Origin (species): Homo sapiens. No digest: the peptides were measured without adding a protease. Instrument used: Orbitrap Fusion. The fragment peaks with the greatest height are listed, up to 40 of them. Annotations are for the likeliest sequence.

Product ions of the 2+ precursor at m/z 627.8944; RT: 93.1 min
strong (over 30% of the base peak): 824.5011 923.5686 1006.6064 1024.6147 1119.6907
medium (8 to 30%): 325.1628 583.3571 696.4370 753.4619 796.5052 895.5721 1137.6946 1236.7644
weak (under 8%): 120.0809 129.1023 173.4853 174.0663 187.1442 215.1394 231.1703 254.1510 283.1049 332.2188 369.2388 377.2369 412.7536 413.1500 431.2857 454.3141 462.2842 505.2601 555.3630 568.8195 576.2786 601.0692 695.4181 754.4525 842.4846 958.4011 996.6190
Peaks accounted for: b11-H2O+ = 1119.6907, b10-H2O+ = 1006.6064, b10+ = 1024.6147, b8+ = 824.5011, b9+ = 923.5686, b11+ = 1137.6946, a8+ = 796.5052, b7+ = 753.4619, b5+ = 583.3571, a9+ = 895.5721, b6+ = 696.4370, y2+ = 231.1703, int(TL-CO) = 187.1442, a10+ = 996.6190, int(TL) = 215.1394, y3+ = 332.2188, b8++ = 412.7536, a5+ = 555.3630, b7++ = 377.2369, b9++ = 462.2842, b4+ = 454.3141, y4+ = 431.2857
Rank 1: RLLAEIGAVTLV
P(correct): 0.99
Elemental formula: C57H103N15O16
Calculated mass: 1253.7707 Da
Matched intensity: 87%
Bonds covered: 8 of 11
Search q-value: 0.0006
Organism: Homo sapiens
Neutral mass: 1253.774 Da